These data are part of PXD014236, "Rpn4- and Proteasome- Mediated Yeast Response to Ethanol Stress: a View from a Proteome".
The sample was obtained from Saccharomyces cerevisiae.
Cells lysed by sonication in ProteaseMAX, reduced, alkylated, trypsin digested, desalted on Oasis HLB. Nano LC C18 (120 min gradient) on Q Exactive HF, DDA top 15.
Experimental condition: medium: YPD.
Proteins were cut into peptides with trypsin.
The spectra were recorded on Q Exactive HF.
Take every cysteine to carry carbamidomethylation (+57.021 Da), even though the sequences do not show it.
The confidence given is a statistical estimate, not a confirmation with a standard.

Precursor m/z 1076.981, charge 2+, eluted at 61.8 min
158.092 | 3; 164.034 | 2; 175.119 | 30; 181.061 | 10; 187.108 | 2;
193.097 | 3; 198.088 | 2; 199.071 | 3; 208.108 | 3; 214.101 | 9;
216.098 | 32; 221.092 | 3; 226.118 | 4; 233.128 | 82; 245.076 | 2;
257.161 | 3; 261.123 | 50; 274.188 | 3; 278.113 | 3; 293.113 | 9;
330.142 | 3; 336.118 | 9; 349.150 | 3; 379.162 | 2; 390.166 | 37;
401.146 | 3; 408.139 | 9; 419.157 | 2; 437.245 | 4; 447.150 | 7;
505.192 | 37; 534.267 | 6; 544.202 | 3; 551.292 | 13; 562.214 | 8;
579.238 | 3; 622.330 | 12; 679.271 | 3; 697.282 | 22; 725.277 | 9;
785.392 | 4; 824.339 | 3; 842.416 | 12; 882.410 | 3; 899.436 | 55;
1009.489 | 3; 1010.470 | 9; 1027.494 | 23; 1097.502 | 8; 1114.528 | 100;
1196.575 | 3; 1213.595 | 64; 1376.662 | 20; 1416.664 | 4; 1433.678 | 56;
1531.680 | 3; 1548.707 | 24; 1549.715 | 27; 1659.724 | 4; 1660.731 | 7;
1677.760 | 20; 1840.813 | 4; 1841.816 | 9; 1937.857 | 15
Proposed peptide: SQPYEDGYVSQGGYANYVR (99%)
Elemental formula: C95H133N25O33
Calculated monoisotopic mass: 2151.9498 Da
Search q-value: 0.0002
Protein: NADP-dependent alcohol dehydrogenase 6 (ADH6, Q04894)
Protein positions: 122-140
Species: Saccharomyces cerevisiae
Termini: one end was not made by the enzyme
Fragment ions: 158.092 [y1-17], 175.119 [y1], 187.108 [internal VS], 193.097 [internal GY-28], 198.088 [b2-18], 199.071 [b2-17], 216.098 [b2], 221.092 [internal GY], 226.118 [internal QP], 233.128 [internal PY-28], 245.076 [internal ED], 257.161 [y2-17], 261.123 [internal PY], 274.188 [y2], 278.113 [internal NY], 293.113 [internal YE], 330.142 [internal SQGG], 336.118 [internal DGY], 349.150 [internal YAN], 390.166 [internal PYE], 408.139 [internal YED], 437.245 [y3], 505.192 [internal PYED], 534.267 [y4-17], 551.292 [y4], 562.214 [internal PYEDG], 622.330 [y5], 725.277 [internal PYEDGY], 785.392 [y6], 842.416 [y7], 882.410 [y8-17], 899.436 [y8], 1010.470 [y9-17], 1027.494 [y9], 1097.502 [y10-17], 1114.528 [y10], 1196.575 [y11-17], 1213.595 [y11], 1376.662 [y12], 1416.664 [y13-17], 1433.678 [y13], 1531.680 [y14-17], 1548.707 [y14], 1549.715 [y14 13C], 1660.731 [y15-17], 1677.760 [y15], 1840.813 [y16], 1937.857 [y17]